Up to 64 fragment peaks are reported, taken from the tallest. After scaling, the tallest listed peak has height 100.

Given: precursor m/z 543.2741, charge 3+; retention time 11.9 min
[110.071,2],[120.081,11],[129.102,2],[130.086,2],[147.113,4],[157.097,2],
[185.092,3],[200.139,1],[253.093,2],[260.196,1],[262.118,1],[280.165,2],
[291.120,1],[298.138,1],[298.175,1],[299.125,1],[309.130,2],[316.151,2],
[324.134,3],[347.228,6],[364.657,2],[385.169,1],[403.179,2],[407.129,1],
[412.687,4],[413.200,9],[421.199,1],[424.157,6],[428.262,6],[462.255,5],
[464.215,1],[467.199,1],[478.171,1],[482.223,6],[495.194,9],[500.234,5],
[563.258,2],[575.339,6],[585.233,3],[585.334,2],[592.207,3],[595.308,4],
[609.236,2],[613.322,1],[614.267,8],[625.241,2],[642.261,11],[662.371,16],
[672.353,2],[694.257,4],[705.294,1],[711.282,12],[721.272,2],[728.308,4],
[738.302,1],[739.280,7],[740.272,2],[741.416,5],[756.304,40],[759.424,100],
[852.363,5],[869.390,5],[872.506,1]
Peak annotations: 110.07 is immonium H, 120.08 is immonium F, 129.10 is y(1)-H2O, 130.09 is y(1)-NH3, 147.11 is y(1), 157.10 is PS-CO internal, 185.09 is PS internal, 253.09 is HD internal, 260.20 is y(2), 262.12 is FN internal, 280.17 is IPS-H2O internal, 291.12 is b(3)-H2O, 298.14 is SLD-H2O internal, 298.18 is IPS internal, 309.13 is b(3), 316.15 is SLD internal, 347.23 is y(3), 403.18 is SLDS internal, 407.13 is b(4)-NH3, 413.20 is PSLD internal, 424.16 is b(4), 462.26 is y(4), 467.20 is a(5), 478.17 is b(5)-NH3, 495.19 is b(5), 500.23 is PSLDS internal, 575.34 is y(5), 613.32 is PSLDSI internal, 614.27 is a(6), 625.24 is b(6)-NH3, 642.26 is b(6), 662.37 is y(6), 728.31 is a(7), 739.28 is b(7)-NH3, 741.42 is y(7)-H2O, 756.30 is b(7), 759.42 is y(7), 852.36 is b(8)-NH3, 869.39 is b(8), 872.51 is y(8)
Candidate: GNHDAFNIPSLDSIK (99%)
Formula: C71H110N20O24; Intensity explained: 81%; Precursor neutral mass: 1626.800 Da; Stretches of unproven order: G1-H3

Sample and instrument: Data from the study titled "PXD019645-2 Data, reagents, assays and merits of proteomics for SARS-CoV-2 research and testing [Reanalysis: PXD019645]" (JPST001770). The peptides come from proteins digested with trypsin. The measurements were made on Orbitrap Fusion Lumos.